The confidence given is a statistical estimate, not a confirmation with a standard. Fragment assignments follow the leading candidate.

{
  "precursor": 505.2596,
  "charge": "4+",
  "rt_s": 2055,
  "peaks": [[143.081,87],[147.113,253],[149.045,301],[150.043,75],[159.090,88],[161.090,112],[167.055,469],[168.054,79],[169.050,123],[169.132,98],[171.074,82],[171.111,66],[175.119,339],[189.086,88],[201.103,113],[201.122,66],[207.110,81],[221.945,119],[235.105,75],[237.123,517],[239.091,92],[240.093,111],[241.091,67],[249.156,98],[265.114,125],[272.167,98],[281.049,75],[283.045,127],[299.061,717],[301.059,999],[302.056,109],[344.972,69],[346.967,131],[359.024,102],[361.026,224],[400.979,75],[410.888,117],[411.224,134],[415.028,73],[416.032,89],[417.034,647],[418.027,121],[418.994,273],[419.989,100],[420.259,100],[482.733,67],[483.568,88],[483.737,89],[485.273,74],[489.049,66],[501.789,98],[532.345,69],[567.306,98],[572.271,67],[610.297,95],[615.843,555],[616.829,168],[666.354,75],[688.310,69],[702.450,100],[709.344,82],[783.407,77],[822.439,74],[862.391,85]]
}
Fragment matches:
147.113	y1
237.123	a2
265.114	b2
410.888	y10^3
411.224	y10^3 isotope
420.259	y7^2
501.789	y8^2
532.345	y4
567.306	y9^2
615.843	y10^2
666.354	y11^2
702.450	y6
783.407	y13^2
Proposed sequence: TYSTSFTPMYHAVTKRK
Estimated confidence: secure, 99%
PTMs: none
Formula: C91H140N24O26S
Calculated mass: 2017.0091 Da
Precursor mass error: +0.1 ppm
Intensity explained: 23%
Backbone bonds with an ion: 10 of 16
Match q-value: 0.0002
Protein's organism: Homo sapiens
Precursor neutral mass: 2017.009 Da

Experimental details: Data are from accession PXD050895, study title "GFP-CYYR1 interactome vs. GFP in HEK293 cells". Species sampled: Homo sapiens. The study asks which proteins interact with the previously uncharacterised protein CYYR1. HEK293 cells were transfected with GFP-CYYR1 or GFP alone, and lysates were purified on GFP-Trap resin and compared by label-free quantitative proteomics, with five biological replicates per condition. Experimental condition: strain: HEK293; material: cell lysate; extract: GFP-Trap affinity pull-down. The protease used was trypsin. Fragmentation was carried out by HCD, with Q Exactive HF-X as the instrument.